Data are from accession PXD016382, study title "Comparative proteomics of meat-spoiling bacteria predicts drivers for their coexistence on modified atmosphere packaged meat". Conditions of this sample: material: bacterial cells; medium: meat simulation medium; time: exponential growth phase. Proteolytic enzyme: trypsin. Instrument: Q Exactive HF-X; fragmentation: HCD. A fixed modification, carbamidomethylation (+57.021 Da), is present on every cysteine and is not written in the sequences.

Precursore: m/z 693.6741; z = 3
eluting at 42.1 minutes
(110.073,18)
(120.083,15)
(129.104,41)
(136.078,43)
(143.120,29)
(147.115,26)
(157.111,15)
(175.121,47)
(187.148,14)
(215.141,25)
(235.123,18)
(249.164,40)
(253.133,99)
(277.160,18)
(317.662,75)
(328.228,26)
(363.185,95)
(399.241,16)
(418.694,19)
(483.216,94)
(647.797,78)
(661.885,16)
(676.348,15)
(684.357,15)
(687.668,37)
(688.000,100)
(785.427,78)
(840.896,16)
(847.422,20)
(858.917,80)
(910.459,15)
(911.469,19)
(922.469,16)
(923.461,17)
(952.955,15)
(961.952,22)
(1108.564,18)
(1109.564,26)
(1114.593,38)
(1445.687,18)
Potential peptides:
1) RIEGITDLTDESDRDGMR 0.90
Formula: C82H139N27O34S | Mass error: +14.7 ppm | Explained intensity: 62% | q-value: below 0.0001 | Precursor neutral mass: 2078.000 Da | Order not shown by the fragments: I2-E3, G4-D7, L8-D10, S12-D13, R14-D15, G16-M17
Ion assignments:
y1-H2O 157.111
y1 175.121
int IT-CO 187.148
int IT 215.141
y5^2+ 317.662
y3 363.185
b3 399.241
y7^2+ 418.694
y8^2+ 483.216
y11^2+ 647.797
p-H2O^3+ 687.668
p-NH3^3+ 688.000
b7 785.427
y15^2+ 840.896
b15^2+ 858.917
b17^2+ 952.955
y17^2+ 961.952
b10 1114.593
b13 1445.687